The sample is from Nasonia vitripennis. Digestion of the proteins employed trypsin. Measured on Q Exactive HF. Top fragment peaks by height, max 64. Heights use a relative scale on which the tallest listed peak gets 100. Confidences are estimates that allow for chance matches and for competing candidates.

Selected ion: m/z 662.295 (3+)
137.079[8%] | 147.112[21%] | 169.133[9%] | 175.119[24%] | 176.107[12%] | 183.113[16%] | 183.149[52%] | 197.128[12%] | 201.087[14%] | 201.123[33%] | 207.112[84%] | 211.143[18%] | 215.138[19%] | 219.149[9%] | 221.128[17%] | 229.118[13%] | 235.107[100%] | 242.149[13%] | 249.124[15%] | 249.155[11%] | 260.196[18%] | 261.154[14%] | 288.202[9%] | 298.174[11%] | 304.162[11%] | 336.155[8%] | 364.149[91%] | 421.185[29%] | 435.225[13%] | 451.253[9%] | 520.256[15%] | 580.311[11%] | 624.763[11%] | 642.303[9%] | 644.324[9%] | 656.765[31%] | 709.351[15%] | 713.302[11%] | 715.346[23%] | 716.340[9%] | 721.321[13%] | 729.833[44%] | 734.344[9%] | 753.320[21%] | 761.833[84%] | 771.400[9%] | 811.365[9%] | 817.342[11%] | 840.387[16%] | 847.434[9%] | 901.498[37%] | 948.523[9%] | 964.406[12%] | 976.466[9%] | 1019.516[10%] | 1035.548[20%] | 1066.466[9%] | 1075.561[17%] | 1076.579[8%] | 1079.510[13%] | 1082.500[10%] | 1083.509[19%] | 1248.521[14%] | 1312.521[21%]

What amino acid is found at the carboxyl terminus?
Lysine, written K.

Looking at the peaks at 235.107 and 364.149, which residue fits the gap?
The residue matching the gap of 129.042 is glutamate (E), residue mass 129.043.

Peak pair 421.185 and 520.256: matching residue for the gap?
The gap comes to 99.071. The residue that fits is valine (V), residue mass 99.068.

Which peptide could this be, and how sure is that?
YAEVPISNM[Oxidation]FC[Carbamidomethyl]HVC[Carbamidomethyl]NK
Estimated confidence: firm, 99%

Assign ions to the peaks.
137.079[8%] [?] | 147.112[21%] [y1] | 169.133[9%] [internal-VP-28] | 175.119[24%] [?] | 176.107[12%] [?] | 183.113[16%] [internal-IS-18] | 183.149[52%] [internal-PI-28] | 197.128[12%] [internal-VP] | 201.087[14%] [internal-AE] | 201.123[33%] [internal-IS] | 207.112[84%] [a2] | 211.143[18%] [internal-PI] | 215.138[19%] [?] | 219.149[9%] [?] | 221.128[17%] [?] | 229.118[13%] [internal-EV] | 235.107[100%] [b2] | 242.149[13%] [?] | 249.124[15%] [?] | 249.155[11%] [?] | 260.196[18%] [?] | 261.154[14%] [y2] | 288.202[9%] [?] | 298.174[11%] [internal-PIS] | 304.162[11%] [?] | 336.155[8%] [a3] | 364.149[91%] [b3] | 421.185[29%] [y3] | 435.225[13%] [?] | 451.253[9%] [?] | 520.256[15%] [y4] | 580.311[11%] [?] | 624.763[11%] [y10-64(2+)] | 642.303[9%] [?] | 644.324[9%] [?] | 656.765[31%] [y10(2+)] | 709.351[15%] [?] | 713.302[11%] [y11(2+)] | 715.346[23%] [?] | 716.340[9%] [?] | 721.321[13%] [?] | 729.833[44%] [y12-64(2+)] | 734.344[9%] [?] | 753.320[21%] [y12-17(2+)] | 761.833[84%] [y12(2+)] | 771.400[9%] [?] | 811.365[9%] [y13(2+)] | 817.342[11%] [y6] | 840.387[16%] [?] | 847.434[9%] [?] | 901.498[37%] [?] | 948.523[9%] [?] | 964.406[12%] [y7] | 976.466[9%] [?] | 1019.516[10%] [?] | 1035.548[20%] [?] | 1066.466[9%] [?] | 1075.561[17%] [?] | 1076.579[8%] [?] | 1079.510[13%] [?] | 1082.500[10%] [?] | 1083.509[19%] [?] | 1248.521[14%] [y10-64] | 1312.521[21%] [y10]

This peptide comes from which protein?
C2H2-type domain-containing protein (A0A7M7H6M0), residues 288 to 303; the same sequence is also encoded elsewhere (other genes: 1).

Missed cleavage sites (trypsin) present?
Count: 0.